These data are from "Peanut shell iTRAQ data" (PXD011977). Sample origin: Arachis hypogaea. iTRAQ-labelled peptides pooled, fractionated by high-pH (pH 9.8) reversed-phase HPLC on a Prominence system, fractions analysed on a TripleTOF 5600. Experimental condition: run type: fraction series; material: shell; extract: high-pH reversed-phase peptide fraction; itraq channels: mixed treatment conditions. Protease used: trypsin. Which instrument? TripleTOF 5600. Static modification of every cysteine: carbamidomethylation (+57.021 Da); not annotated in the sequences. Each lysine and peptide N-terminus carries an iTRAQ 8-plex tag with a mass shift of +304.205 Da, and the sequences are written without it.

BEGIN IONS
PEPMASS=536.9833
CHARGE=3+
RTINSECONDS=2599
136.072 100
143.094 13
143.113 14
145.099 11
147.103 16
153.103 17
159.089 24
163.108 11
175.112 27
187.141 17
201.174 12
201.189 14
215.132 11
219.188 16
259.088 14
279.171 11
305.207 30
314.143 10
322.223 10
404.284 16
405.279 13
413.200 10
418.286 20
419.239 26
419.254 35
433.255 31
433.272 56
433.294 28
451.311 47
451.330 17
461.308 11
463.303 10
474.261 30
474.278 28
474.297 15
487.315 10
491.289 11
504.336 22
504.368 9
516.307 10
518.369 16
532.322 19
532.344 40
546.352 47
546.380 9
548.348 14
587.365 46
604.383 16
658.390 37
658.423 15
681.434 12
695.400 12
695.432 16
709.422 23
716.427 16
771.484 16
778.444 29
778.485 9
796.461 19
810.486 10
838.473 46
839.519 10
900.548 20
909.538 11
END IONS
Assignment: QLYELALGLER
How sure: secure, 99%
Modified residues: only the fixed ones
Chemical formula: C66[13C]7H121N18[15N]O21
Share of listed intensity explained: 22%
Backbone bonds with an ion: 6 of 10
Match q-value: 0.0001
Assigned peaks: 405.28 is a1, 433.27 is b1, 474.26 is y4, 518.37 is a2, 546.35 is b2, 658.39 is y6, 681.43 is a3, 709.42 is b3, 771.48 is y7, 838.47 is b4